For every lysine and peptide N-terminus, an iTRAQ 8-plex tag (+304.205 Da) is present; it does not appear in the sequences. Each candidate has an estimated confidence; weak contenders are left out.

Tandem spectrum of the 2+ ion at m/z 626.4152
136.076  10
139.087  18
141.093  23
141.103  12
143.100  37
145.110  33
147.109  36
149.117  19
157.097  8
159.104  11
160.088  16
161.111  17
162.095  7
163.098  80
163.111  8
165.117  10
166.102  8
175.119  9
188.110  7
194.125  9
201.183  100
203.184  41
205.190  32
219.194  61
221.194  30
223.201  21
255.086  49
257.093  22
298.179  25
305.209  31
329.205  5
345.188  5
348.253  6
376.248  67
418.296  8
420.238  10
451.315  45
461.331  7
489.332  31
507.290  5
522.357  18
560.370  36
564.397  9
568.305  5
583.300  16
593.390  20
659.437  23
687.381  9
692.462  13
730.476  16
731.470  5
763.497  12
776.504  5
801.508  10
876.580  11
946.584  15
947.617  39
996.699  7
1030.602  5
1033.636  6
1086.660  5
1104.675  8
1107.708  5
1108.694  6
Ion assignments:
mz,ion
451.315,y1 +K
522.357,y2 +A
692.462,y4 +LG
763.497,y5 +A
876.580,y6 +L
376.248,b1 +A
489.332,b2 +L
560.370,b3 +A
730.476,b5 +LG
801.508,b6 +A
348.253,a1
461.331,a2
305.209,cleaved tag
Top candidate: ALALGAK (confidence 50%); else ALAIGAK (confidence 50%)

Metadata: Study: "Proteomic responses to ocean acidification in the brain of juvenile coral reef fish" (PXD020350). organism=Acanthochromis polyacanthus. Enzyme: trypsin. Measured on Q Exactive HF.